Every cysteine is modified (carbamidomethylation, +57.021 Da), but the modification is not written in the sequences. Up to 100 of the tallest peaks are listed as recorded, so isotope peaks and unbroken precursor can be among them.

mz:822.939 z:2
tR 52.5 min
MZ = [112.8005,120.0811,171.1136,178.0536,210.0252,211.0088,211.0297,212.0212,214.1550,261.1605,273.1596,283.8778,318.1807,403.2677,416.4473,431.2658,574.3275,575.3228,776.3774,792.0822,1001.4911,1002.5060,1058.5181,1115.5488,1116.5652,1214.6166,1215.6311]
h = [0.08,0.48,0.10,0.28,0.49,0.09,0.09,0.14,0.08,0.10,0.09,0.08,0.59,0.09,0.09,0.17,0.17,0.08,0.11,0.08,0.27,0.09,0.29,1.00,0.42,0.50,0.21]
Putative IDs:
1) GLFIVGGPQSDAGLTGR | 99%
PTMs: none | Molecular formula: C72H117N21O23 | Calculated monoisotopic mass: 1643.8631 Da | Intensity explained: 62% | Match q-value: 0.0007 | Termini: one end was not made by the enzyme
Ion assignments: 574.3275: y(6); 776.3774: y(8); 1001.4911: y(10); 1058.5181: y(11); 1115.5488: y(12); 1214.6166: y(13); 171.1136: b(2); 318.1807: b(3); 431.2658: b(4); 403.2677: a(4); 261.1605: internal LF; 120.0811: imm. F

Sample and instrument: Peptides were produced with trypsin as the protease. The peptide ions were fragmented by HCD; the mass spectrometer was Q Exactive.